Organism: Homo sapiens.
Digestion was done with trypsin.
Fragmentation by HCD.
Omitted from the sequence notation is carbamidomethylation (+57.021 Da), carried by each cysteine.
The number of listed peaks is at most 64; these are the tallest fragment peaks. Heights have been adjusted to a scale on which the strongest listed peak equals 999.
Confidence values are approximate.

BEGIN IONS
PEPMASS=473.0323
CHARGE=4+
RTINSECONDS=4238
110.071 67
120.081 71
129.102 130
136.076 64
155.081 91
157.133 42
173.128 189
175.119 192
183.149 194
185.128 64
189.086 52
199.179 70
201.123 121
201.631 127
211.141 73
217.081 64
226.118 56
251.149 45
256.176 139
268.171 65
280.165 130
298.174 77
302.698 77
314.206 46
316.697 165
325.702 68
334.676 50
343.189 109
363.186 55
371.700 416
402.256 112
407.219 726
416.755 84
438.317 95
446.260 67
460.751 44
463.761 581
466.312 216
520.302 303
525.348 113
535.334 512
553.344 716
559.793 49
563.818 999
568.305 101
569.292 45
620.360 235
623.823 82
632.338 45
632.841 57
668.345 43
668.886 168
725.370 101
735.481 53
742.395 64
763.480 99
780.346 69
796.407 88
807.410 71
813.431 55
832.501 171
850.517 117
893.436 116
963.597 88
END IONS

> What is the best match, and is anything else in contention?
RVPLSPLSLLAGPADARR 99%

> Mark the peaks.
175.119 y1 | 402.256 y3 | 201.631 y3++ | 343.189 y6++ | 742.395 y7 | 371.700 y7++ | 813.431 y8 | 407.219 y8++ | 463.761 y9++ | 520.302 y10++ | 563.818 y11++ | 620.360 y12++ | 668.886 y13++ | 446.260 y13+++ | 256.176 b2 | 466.312 b4 | 553.344 b5 | 325.702 b6++ | 763.480 b7 | 850.517 b8 | 963.597 b9 | 668.345 y6-NH3 | 334.676 y6-NH3++ | 725.370 y7-NH3 | 363.186 y7-NH3++ | 796.407 y8-NH3 | 120.081 b2-NH3++ | 535.334 b5-H2O | 268.171 b5-H2O++ | 316.697 b6-H2O++ | 832.501 b8-H2O | 416.755 b8-H2O++ | 438.317 a4 | 525.348 a5 | 735.481 a7 | 155.081 GP internal | 157.133 LA-CO internal | 173.128 LS-CO internal | 183.149 PL-CO internal | 185.128 LA internal | 201.123 LS internal | 211.141 PL internal | 226.118 AGP internal | 280.165 PLS-H2O internal | 298.174 PLS internal | 314.206 LSL internal

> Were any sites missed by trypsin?
2 left uncut: after R1 and R17.

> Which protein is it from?
CREB-regulated transcription coactivator 2 (CRTC2, Q53ET0), residues 429 to 446.

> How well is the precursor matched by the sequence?
The computed m/z is 473.0324; the error is therefore -0.3 ppm.

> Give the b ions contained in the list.
b2, b4, b5, b6, b7, b8 and b9.